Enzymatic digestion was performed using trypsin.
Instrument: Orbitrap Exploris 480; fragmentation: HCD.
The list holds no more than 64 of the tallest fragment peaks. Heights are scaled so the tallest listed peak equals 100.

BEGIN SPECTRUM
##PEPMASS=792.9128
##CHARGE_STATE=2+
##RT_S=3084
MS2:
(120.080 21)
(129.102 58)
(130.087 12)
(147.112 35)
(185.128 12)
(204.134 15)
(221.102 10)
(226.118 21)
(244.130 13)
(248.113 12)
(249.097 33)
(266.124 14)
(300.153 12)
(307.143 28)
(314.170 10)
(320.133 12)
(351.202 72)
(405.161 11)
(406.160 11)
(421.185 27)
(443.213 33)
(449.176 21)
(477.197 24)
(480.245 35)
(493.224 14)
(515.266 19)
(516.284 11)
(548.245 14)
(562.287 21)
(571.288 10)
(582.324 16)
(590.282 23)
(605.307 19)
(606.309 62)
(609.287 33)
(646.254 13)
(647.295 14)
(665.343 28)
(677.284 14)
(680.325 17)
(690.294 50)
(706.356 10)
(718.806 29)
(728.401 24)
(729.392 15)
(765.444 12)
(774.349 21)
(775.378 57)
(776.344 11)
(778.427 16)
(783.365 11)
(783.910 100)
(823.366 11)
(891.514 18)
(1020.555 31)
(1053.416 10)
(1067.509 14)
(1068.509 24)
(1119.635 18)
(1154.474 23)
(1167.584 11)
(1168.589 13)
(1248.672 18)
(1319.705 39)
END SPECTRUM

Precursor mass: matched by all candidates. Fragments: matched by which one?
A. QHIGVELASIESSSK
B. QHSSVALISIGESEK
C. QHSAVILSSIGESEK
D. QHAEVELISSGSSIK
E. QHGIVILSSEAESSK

D - QHAEVELISSGSSIK. Match counts for b and y ions: 3 for A, 3 for B, 3 for C, 9 for D and 3 for E.

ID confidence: 0.99
Labelled peaks:
147.11,y1
665.34,y7
778.43,y8
891.51,y9
1020.56,y10
1119.64,y11
1248.67,y12
1319.71,y13
266.12,b2
129.10,y1-H2O
130.09,y1-NH3
248.11,b2-H2O
249.10,b2-NH3
320.13,b3-NH3
449.18,b4-NH3
548.25,b5-NH3
677.28,b6-NH3
783.91,prec-H2O++
300.15,internal AEV